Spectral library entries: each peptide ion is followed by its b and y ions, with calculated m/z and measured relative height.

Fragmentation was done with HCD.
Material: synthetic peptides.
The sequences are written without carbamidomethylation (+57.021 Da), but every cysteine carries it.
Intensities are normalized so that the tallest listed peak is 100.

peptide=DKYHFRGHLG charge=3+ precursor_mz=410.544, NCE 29
904.442: 1 (b7)
823.432: 4 (y7)
686.373: 17 (y6)
557.799: 4 (y9 2+)
544.251: 1 (b4)
539.305: 3 (y5)
521.254: 97 (b8 2+)
493.751: 100 (y8 2+)
452.725: 2 (b7 2+)
412.220: 53 (y7 2+)
407.193: 4 (b3)
383.204: 2 (y4)
343.690: 5 (y6 2+)
326.182: 1 (y3)
270.156: 1 (y5 2+)
244.129: 7 (b2)
189.123: 28 (y2)

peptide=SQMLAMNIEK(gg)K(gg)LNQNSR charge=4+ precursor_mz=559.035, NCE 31
1344.698: 6 (y9)
1215.655: 7 (y8)
973.517: 19 (y7)
943.997: 13 (y14 2+)
887.455: 52 (y13 2+)
851.936: 31 (y12 2+)
786.416: 44 (y11 2+)
776.343: 5 (b7)
731.379: 64 (y6)
729.395: 36 (y10 2+)
673.347: 33 (y15 3+)
672.853: 38 (y9 2+)
662.300: 5 (b6)
629.667: 4 (y14 3+)
618.295: 65 (y5)
608.331: 37 (y8 2+)
591.972: 7 (y13 3+)
568.293: 6 (y12 3+)
539.281: 2 (b12 3+)
531.260: 12 (b5)
524.613: 2 (y11 3+)
504.252: 29 (y4)
487.262: 11 (y7 2+)
486.599: 4 (y10 3+)
460.222: 7 (b4)
376.194: 25 (y3)
366.193: 3 (y6 2+)
347.138: 20 (b3)
309.651: 3 (y5 2+)
262.151: 11 (y2)
216.098: 100 (b2)
175.119: 10 (y1)

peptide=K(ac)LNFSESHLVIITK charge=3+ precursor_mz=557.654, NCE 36
1310.710: 4 (b11)
1273.715: 4 (y11)
1197.626: 8 (b10)
1126.647: 25 (y10)
1098.558: 6 (b9)
1039.615: 12 (y9)
985.474: 4 (b8)
910.572: 20 (y8)
848.415: 2 (b7)
823.540: 18 (y7)
750.925: 8 (y13 2+)
694.383: 23 (y12 2+)
686.481: 31 (y6)
637.361: 25 (y11 2+)
599.317: 12 (b10 2+)
573.397: 32 (y5)
563.827: 30 (y10 2+)
549.783: 20 (b9 2+)
545.308: 7 (b4)
520.311: 5 (y9 2+)
493.241: 26 (b8 2+)
474.329: 29 (y4)
455.790: 17 (y8 2+)
412.274: 12 (y7 2+)
398.240: 22 (b3)
361.245: 37 (y3)
284.197: 40 (b2)
248.160: 100 (y2)
147.113: 54 (y1)

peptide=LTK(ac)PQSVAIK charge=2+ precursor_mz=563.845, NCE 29
1013.599: 3 (y9)
912.551: 16 (y8)
742.446: 100 (y7)
645.393: 3 (y6)
517.334: 4 (y5)
507.303: 9 (y9 2+)
456.779: 34 (y8 2+)
430.302: 1 (y4)
385.245: 6 (b3)
371.727: 3 (y7 2+)
331.234: 3 (y3)
260.197: 2 (y2)
215.139: 6 (b2)
147.113: 5 (y1)

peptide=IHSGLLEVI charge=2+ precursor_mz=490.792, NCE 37
849.483: 5 (b8)
750.414: 66 (b7)
621.372: 60 (b6)
508.288: 100 (b5)
395.204: 40 (b4)
338.182: 21 (b3)
251.150: 73 (b2)
231.170: 35 (y2)
132.102: 88 (y1)